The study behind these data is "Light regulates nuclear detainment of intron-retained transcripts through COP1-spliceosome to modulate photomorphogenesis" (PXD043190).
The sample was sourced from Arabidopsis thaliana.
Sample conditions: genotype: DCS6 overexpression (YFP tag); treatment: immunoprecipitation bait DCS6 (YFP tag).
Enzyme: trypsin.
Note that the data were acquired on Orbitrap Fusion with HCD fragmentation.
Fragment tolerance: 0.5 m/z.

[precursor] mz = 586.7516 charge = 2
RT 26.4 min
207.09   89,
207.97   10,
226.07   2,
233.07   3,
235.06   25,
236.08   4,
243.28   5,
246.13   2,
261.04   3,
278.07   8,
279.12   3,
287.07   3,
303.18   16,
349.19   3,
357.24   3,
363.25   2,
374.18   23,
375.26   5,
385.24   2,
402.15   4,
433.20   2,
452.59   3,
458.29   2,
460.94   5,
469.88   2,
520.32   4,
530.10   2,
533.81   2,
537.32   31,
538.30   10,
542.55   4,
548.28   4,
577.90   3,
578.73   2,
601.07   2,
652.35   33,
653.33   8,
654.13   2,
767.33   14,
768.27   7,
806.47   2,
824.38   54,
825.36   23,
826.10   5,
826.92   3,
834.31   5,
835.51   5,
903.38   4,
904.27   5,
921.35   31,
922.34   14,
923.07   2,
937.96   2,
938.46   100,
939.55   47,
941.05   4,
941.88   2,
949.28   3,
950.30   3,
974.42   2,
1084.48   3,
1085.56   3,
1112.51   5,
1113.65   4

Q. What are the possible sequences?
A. AYNGDDYAGAR
Match probability: 0.99
Not ruled out: none

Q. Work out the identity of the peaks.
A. 938.46: y9+ | 207.09: a2+ | 824.38: y8+ | 939.55: y9+ iso1 | 652.35: y6+ | 921.35: y9-NH3+ | 537.32: y5+ | 235.06: b2+ | 825.36: y8+ iso1 | 374.18: y4+ | 303.18: y3+ | 767.33: y7+ | 922.34: y9-NH3+ iso1 | 538.30: y5+ iso1 | 653.33: y6+ iso1 | 768.27: y7+ iso1 | 375.26: y4+ iso1 | 520.32: y5-NH3+ | 1084.48: y10-NH3+ | 357.24: y4-NH3+ | 1085.56: y10-NH3+ iso1 | 349.19: b3+ | 246.13: y2+

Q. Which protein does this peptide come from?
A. ATPase family AAA domain-containing protein At1g05910 (At1g05910, F4IAE9), residues 971 to 981 (not unique: other genes encoding it, 3).

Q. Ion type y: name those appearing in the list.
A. y2, y3, y4, y5, y6, y7, y8 and y9.

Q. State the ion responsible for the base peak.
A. m/z 938.46: y9+, the last 9 residues (NGDDYAGAR), charge 1+.